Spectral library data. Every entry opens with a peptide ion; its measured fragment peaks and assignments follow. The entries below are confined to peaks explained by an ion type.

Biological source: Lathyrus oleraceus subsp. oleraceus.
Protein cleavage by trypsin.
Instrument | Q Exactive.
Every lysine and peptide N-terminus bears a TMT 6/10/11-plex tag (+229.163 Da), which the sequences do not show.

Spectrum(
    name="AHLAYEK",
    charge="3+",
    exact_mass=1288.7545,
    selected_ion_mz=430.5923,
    mass=[110.072, 136.076, 230.170, 273.212, 301.207, 311.697, 376.275, 410.271, 438.266, 487.307, 505.318, 523.356, 551.350, 622.387, 668.381, 739.419],
    ab=[18, 17, 35, 12, 41, 2, 24, 50, 100, 5, 22, 5, 12, 3, 15, 8],
    ann=["immonium H", "immonium Y", "whole tag", "a1", "b1", "b4^2", "y1", "a2", "b2", "y2-H2O", "y2", "a3", "b3", "b4", "y3", "y4"]
)
Confidence in the match: 99%

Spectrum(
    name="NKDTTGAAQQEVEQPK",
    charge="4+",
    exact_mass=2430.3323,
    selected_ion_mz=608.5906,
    mass=[230.170, 376.276, 473.329, 583.378, 584.360, 730.429, 816.501, 917.547, 1018.588, 1057.609, 1075.615, 1118.655, 1146.653, 1189.700, 1217.693, 1317.753, 1345.743, 1473.805, 1602.850],
    ab=[36, 26, 77, 11, 8, 7, 32, 6, 10, 7, 52, 42, 100, 10, 69, 14, 49, 19, 9],
    ann=["whole tag", "y1", "y2", "y3-H2O", "y3-NH3", "y4", "b3", "b4", "b5", "b6-H2O", "b6", "a7", "b7", "a8", "b8", "a9", "b9", "b10", "b11"]
)
Confidence in the match: 99%